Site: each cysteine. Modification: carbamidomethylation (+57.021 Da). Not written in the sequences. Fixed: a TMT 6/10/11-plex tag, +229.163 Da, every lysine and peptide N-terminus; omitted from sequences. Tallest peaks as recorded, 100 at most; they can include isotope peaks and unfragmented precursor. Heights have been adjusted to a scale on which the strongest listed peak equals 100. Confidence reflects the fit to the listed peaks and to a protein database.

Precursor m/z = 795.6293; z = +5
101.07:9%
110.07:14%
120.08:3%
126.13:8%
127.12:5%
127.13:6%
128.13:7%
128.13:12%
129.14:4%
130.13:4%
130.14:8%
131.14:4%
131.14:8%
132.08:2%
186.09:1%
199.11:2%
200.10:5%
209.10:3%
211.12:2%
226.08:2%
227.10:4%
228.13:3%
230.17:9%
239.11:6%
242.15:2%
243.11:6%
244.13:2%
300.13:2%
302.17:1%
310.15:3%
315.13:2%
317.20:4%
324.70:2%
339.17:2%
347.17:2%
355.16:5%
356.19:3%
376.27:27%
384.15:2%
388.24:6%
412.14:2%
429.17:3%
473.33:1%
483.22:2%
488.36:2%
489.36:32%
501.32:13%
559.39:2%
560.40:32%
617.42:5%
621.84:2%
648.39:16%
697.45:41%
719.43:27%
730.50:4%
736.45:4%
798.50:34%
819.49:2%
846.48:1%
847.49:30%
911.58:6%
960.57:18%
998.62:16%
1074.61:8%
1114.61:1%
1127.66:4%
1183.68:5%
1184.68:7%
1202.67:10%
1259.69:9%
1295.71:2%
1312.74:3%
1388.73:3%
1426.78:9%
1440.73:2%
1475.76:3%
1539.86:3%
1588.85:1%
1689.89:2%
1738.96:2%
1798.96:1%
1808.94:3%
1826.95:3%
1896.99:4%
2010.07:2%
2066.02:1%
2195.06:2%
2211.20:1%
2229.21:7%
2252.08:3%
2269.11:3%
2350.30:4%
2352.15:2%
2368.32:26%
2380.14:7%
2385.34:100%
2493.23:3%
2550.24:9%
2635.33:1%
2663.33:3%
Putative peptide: HLEQQEGQLEHLEHQEGQLGLPEQQVLQLK
Confidence: 0.90
Other contenders: none close
Modifications: only the fixed ones
Molecular formula: C168[13C]8H283N47[15N]2O55
Precursor mass error: +1.0 ppm
Explained intensity: 26%
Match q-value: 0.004
Protein match: Involucrin (IVL, P07476)
Residues: 345-374
Taxon: Homo sapiens
Precursor neutral mass: 3973.110 Da
Explained peaks:
376.27  y1
489.36  y2
617.42  y3
730.50  y4
2066.02  b15
2195.06  b16
2252.08  b17
2380.14  b18
2493.23  b19
2550.24  b20
2663.33  b21
2352.15  a18
2635.33  a21
101.07  imm(Q)
110.07  imm(H)
230.17  cleaved tag
126.13  reporter ion
127.12  reporter ion
127.13  reporter ion
128.13  reporter ion
128.13  reporter ion
129.14  reporter ion
130.13  reporter ion
130.14  reporter ion
131.14  reporter ion
131.14  reporter ion

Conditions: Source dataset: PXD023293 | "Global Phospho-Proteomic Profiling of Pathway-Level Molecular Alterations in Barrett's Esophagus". Sample source (organism): Homo sapiens. Sample details: material: esophageal biopsy; multiplexed: Barrett's esophagus, paired adjacent normal and non-Barrett's control biopsies. Digestion enzyme: trypsin. Instrument for these spectra: Q Exactive HF-X. Fragment m/z values are singly charged equivalents where a charge could be assigned, and as recorded otherwise.